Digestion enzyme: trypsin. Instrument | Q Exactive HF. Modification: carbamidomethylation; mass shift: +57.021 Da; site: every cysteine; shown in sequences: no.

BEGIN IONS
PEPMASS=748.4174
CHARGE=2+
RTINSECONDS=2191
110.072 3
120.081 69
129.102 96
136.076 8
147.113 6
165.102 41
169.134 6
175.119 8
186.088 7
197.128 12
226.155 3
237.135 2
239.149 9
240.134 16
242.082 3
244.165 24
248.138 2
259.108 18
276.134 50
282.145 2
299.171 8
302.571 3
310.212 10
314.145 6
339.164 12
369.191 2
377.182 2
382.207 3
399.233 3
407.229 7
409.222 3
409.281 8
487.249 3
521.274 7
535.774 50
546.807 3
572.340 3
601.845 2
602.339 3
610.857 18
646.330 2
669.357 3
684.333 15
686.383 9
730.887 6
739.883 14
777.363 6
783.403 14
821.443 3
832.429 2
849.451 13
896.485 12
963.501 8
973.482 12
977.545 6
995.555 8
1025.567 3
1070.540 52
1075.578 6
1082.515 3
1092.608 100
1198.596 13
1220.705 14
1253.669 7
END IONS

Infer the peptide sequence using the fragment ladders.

Precursor m/z = 748.4174, charge = 2+, neutral mass = 1494.820 Da.

Series: y; read from: C-terminus; start: water plus a proton (19.018):
y1 147.113: +128.095 = K
y2 244.165: +97.052 = P
y3 407.229: +163.064 = Y
y4 521.274: +114.045 = N
y5 684.333: +163.059 = Y
y6 783.403: +99.070 = V
y7 896.485: +113.082 = L/I
y8 995.555: +99.070 = V
y9 1092.608: +97.053 = P
y10 1220.705: +128.097 = K
Delta mass, final y ion to intact peptide (MH+): 275.12 = a mass that would fit F + Q, or K + M(+15.99)

These steps get as far as [275.12]KPVLVYNYPK, leaving the gaps open. L stands for leucine or isoleucine, which have the same mass.

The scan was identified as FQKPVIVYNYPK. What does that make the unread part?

The gap of 275.12 is FQ, calculated 275.127.
Peptide mass: 1494.823 Da (calculated).

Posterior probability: 0.99
Matched peaks: y9 = 1092.608, y1-H2O = 129.102, immonium F = 120.081, b2 = 276.134, y2 = 244.165, y10++ = 610.857, b2-NH3 = 259.108, y5 = 684.333, y6 = 783.403, y10 = 1220.705, int PV = 197.128, y7 = 896.485, int PVI = 310.212, int PVIVYN = 686.383, y8 = 995.555, immonium Y = 136.076, int PVIV = 409.281, y3 = 407.229, y4 = 521.274, y9-NH3 = 1075.578, y1 = 147.113, int PV-CO = 169.134, y2-H2O = 226.155, y10-NH3++ = 602.339, y9++ = 546.807, int PVIVY = 572.340, int VYN = 377.182, a2 = 248.138